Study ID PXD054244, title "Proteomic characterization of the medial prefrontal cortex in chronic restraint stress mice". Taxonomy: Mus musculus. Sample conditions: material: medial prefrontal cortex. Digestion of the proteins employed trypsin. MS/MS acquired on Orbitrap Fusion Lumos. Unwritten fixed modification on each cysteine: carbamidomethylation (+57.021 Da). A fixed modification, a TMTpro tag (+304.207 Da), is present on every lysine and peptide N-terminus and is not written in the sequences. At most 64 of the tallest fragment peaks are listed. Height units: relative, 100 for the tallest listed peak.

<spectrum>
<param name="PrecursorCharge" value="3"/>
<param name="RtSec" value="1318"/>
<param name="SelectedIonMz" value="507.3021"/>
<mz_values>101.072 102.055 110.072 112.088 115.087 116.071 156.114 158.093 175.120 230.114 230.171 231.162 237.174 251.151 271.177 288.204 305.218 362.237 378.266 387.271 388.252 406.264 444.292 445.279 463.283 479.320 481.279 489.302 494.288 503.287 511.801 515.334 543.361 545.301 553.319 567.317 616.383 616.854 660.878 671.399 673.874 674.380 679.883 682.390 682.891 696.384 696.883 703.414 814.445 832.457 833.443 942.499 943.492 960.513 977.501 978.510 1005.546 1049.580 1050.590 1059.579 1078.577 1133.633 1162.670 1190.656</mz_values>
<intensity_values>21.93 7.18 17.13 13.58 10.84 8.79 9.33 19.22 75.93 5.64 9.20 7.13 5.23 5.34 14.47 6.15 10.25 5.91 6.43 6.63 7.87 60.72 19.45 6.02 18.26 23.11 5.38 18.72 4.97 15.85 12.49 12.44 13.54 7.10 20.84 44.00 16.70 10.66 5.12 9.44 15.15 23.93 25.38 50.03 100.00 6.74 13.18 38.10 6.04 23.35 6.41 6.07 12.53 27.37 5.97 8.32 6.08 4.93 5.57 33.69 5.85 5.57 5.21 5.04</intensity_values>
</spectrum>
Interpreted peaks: 101.072 (imm(Q)); 102.055 (imm(E)); 112.088 (imm(R-NH3)); 158.093 (y1-NH3); 175.120 (y1); 231.162 (b1^2); 271.177 (y2-NH3); 288.204 (y2); 305.218 (cleaved tag); 387.271 (y3); 494.288 (b6-H2O^2); 503.287 (b6^2); 515.334 (y4); 543.361 (b2-NH3); 567.317 (b7^2); 616.383 (y5); 616.854 (b8^2); 703.414 (y6); 814.445 (y7-H2O); 832.457 (y7); 942.499 (y8-H2O); 943.492 (y8-NH3); 960.513 (y8); 1059.579 (y9); 1133.633 (b7)
Best hit: RVQESTQVLR
Confidence: 0.99
Modifications: only the fixed ones
Molecular formula: C58[13C]7H115N19[15N]2O20
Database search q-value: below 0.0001
Order not shown by the fragments: none